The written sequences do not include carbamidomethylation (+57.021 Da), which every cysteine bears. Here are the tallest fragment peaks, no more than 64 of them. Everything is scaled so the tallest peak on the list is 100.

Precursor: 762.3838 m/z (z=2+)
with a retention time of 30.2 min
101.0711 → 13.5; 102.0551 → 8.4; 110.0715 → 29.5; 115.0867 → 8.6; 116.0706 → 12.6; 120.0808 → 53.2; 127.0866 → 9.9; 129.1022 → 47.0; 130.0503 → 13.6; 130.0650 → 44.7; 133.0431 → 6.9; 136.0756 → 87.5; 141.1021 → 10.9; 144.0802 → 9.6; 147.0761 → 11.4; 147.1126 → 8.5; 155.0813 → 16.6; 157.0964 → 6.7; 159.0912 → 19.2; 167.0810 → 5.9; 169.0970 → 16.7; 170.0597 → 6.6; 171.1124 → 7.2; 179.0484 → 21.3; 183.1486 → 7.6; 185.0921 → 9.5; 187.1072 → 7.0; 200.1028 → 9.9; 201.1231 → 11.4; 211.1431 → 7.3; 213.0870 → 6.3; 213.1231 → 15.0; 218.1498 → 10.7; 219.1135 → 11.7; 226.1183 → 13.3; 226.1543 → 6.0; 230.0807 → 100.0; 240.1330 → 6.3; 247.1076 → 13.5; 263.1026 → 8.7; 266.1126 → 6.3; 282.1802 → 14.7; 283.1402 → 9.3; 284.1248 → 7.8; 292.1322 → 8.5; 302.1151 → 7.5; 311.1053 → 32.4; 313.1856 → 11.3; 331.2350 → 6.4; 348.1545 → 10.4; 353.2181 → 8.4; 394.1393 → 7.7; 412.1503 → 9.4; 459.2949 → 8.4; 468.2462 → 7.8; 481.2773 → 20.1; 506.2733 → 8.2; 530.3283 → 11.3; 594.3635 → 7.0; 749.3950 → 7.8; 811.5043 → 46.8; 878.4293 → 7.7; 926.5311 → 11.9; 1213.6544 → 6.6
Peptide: YM[Oxidation]TWDPALAQIAK, probability 99%
Modifications: oxidation on M2
Molecular formula: C70H106N16O20S
Calculated mass: 1522.7490 Da
Error: +2.7 ppm
Backbone bonds with an ion: 9 of 12
From protein: Glioma pathogenesis-related protein 1 (GLIPR1, P48060)
Protein positions: 57-69
Neutral mass: 1522.753 Da
Order not shown by the fragments: Y1-M2, P6-L8
Labelled peaks: 101.0711 immonium Q; 129.1022 y1-H2O; 136.0756 immonium Y; 147.1126 y1; 159.0912 immonium W; 201.1231 y2-NH3; 218.1498 y2; 247.1076 b2-CH4SO; 282.1802 internal-PAL; 284.1248 internal-DPA; 311.1053 b2; 313.1856 internal-LAQ; 331.2350 y3; 348.1545 b3-CH4SO; 353.2181 internal-PALA; 394.1393 b3-H2O; 412.1503 b3; 459.2949 y4; 481.2773 internal-PALAQ; 530.3283 y5; 594.3635 internal-PALAQI; 811.5043 y8; 926.5311 y9; 1213.6544 y11

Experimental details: The sample was taken from Homo sapiens. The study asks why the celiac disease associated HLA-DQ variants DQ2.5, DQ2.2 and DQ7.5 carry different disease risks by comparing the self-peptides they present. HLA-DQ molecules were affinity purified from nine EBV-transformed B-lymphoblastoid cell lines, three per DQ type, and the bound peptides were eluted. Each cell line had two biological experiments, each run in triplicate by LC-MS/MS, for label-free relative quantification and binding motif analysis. Sample conditions: strain: EBV-transformed B-lymphoblastoid cell line; material: cells; medium: RPMI with 10% fetal calf serum; extract: HLA-DQ bound peptides, anti-DQ affinity purification and acid elution; method: nano-LC C18, Q Exactive data-dependent acquisition, positive mode. Precursors were fragmented using HCD.